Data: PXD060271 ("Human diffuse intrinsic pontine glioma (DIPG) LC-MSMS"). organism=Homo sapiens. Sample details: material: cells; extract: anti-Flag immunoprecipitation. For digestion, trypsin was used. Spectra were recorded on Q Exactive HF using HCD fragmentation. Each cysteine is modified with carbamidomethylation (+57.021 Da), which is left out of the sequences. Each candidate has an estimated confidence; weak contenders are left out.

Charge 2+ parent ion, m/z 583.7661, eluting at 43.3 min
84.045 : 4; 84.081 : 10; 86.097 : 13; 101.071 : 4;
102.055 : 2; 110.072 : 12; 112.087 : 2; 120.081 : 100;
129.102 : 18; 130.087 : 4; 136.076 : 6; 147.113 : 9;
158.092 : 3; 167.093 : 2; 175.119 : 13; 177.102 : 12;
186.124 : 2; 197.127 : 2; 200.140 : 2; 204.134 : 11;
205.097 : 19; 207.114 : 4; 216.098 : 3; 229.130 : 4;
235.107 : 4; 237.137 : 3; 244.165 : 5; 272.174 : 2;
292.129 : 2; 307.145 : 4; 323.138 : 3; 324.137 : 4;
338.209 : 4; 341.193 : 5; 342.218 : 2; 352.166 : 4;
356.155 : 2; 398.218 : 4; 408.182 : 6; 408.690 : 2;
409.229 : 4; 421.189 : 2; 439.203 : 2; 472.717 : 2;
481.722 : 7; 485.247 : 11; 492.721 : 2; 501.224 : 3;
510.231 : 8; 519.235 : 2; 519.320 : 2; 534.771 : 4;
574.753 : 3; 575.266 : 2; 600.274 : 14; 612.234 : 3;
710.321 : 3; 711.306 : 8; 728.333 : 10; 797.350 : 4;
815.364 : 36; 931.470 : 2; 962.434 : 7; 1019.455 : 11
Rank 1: FGFSQDSGHGK - 99%
Elemental formula: C51H71N15O17
Precursor error: +2.1 ppm
Intensity explained: 79%
Cleavages seen: 10 of 10
From protein: Leucine zipper putative tumor suppressor 1 (LZTS1, Q9Y250)
Precursor neutral mass: 1165.518 Da
Order not fixed by the main ion series: none
Interpreted peaks:
84.045 : 4 = immonium Q-NH3; 84.081 : 10 = immonium K-NH3; 86.097 : 13 = none; 101.071 : 4 = immonium Q;
102.055 : 2 = none; 110.072 : 12 = immonium H; 112.087 : 2 = none; 120.081 : 100 = immonium F;
129.102 : 18 = y1-H2O; 130.087 : 4 = y1-NH3; 136.076 : 6 = none; 147.113 : 9 = y1;
158.092 : 3 = none; 167.093 : 2 = none; 175.119 : 13 = none; 177.102 : 12 = a2;
186.124 : 2 = y2-H2O; 197.127 : 2 = none; 200.140 : 2 = none; 204.134 : 11 = y2;
205.097 : 19 = b2; 207.114 : 4 = int(FS-CO); 216.098 : 3 = int(SQ); 229.130 : 4 = none;
235.107 : 4 = int(FS); 237.137 : 3 = none; 244.165 : 5 = none; 272.174 : 2 = none;
292.129 : 2 = y6-NH3²⁺; 307.145 : 4 = none; 323.138 : 3 = none; 324.137 : 4 = none;
338.209 : 4 = none; 341.193 : 5 = y3; 342.218 : 2 = none; 352.166 : 4 = b3;
356.155 : 2 = y7-NH3²⁺; 398.218 : 4 = y4; 408.182 : 6 = y8²⁺; 408.690 : 2 = none;
409.229 : 4 = none; 421.189 : 2 = b4-H2O; 439.203 : 2 = b4; 472.717 : 2 = y9-H2O²⁺;
481.722 : 7 = y9²⁺; 485.247 : 11 = y5; 492.721 : 2 = none; 501.224 : 3 = y10-H2O²⁺;
510.231 : 8 = y10²⁺; 519.235 : 2 = none; 519.320 : 2 = none; 534.771 : 4 = none;
574.753 : 3 = none; 575.266 : 2 = none; 600.274 : 14 = y6; 612.234 : 3 = none;
710.321 : 3 = y7-H2O; 711.306 : 8 = y7-NH3; 728.333 : 10 = y7; 797.350 : 4 = y8-H2O;
815.364 : 36 = y8; 931.470 : 2 = none; 962.434 : 7 = y9; 1019.455 : 11 = y10